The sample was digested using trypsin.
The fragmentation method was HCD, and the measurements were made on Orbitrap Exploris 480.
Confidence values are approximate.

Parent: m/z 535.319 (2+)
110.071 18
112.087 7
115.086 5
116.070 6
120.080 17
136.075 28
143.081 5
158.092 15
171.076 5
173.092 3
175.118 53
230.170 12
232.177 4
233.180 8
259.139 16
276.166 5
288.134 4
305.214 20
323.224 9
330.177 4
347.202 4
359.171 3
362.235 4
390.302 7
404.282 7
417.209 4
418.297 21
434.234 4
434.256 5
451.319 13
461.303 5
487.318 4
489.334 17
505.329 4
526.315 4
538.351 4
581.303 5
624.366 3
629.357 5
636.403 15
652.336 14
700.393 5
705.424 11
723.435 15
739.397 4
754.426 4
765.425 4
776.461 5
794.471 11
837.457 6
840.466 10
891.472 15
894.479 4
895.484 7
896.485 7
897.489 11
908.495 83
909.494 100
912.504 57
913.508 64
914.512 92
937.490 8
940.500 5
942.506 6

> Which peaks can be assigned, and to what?
175.118 = y1, 276.166 = y2, 347.202 = y3, 434.234 = y4, 581.303 = y5, 652.336 = y6, 418.297 = b1, 489.334 = b2, 636.403 = b3, 723.435 = b4, 794.471 = b5, 158.092 = y1-NH3, 259.139 = y2-NH3, 330.177 = y3-NH3, 417.209 = y4-NH3, 705.424 = b4-H2O, 776.461 = b5-H2O, 390.302 = a1, 526.315 = precursor-H2O(2+), 112.087 = immonium R-NH3, 120.080 = immonium F, 305.214 = intact tag

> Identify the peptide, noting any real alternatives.
- [TMTpro]-IAFSATR (0.99)

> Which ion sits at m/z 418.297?
The peak at m/z 418.297 is assigned to b1, which represents the first residue (I), charge 1+.

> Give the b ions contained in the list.
b1, b2, b3, b4 and b5.

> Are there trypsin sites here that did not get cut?
There are none.

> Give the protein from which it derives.
Complement C1q subcomponent subunit B (C1QB, P02746), residues 122 to 128.